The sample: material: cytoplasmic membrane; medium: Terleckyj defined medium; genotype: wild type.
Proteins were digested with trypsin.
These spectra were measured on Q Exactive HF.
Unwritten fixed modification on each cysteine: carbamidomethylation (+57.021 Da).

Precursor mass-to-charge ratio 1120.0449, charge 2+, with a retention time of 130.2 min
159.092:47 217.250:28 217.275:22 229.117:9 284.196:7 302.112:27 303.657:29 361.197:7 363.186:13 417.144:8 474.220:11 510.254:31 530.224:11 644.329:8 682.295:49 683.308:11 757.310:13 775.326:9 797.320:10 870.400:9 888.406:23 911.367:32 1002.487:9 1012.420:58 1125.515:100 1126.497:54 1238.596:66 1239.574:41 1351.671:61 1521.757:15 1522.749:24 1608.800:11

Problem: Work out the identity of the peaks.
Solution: 363.186: y3+ | 510.254: y4+ | 682.295: y6+ | 797.320: y7+ | 911.367: y8+ | 1012.420: y9+ | 1125.515: y10+ | 1238.596: y11+ | 1351.671: y12+ | 1521.757: y14+ | 1608.800: y15+ | 229.117: b2+ | 530.224: b4+ | 775.326: b7+ | 888.406: b8+ | 757.310: b7-H2O+ | 870.400: b8-H2O+ | 284.196: internal GLL | 302.112: internal DW | 159.092: Imm-W | 1522.749: y14+ isotope

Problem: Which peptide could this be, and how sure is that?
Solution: LDWDTSGLLILTNDGDFTDK (99%)